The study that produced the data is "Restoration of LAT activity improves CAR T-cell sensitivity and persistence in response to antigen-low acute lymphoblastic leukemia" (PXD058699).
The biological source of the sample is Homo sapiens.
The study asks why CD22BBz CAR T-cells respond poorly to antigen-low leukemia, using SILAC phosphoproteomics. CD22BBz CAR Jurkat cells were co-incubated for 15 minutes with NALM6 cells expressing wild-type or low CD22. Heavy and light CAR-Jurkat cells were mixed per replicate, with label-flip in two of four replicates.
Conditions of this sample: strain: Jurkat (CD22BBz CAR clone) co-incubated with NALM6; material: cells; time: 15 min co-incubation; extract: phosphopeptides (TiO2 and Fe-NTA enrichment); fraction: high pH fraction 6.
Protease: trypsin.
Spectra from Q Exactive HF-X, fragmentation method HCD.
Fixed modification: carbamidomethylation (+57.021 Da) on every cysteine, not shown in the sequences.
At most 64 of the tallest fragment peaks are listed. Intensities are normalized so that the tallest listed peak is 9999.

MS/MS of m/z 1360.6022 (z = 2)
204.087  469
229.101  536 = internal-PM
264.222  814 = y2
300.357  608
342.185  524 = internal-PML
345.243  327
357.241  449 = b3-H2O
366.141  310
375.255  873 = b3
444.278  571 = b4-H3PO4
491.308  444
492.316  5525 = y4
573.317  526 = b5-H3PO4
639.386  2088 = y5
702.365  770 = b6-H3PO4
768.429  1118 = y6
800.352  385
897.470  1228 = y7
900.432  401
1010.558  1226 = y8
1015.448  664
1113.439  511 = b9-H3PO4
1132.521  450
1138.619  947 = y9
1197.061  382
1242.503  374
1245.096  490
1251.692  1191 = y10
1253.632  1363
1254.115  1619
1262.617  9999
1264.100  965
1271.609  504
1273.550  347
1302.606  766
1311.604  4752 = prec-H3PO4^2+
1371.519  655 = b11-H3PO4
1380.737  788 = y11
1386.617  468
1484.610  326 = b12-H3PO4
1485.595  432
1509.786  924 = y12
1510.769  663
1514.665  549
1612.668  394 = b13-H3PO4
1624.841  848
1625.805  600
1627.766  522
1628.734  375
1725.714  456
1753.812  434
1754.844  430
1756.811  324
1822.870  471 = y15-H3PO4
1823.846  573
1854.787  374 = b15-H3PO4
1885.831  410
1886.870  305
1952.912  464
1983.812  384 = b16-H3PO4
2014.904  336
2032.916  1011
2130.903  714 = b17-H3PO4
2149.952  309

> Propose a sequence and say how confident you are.
- K[Label:2H(4)]ELS[Phospho]EES[Phospho]EDEELQLEEFPMLK[Label:2H(4)] [99%]

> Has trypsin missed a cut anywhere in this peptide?
Zero.

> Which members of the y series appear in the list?
y2, y4, y5, y6, y7, y8, y9, y10, y11 and y12.

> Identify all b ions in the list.
b3.

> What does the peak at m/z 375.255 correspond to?
The annotation at m/z 375.255 is b3, which stands for the first 3 residues (KEL), charge 1+.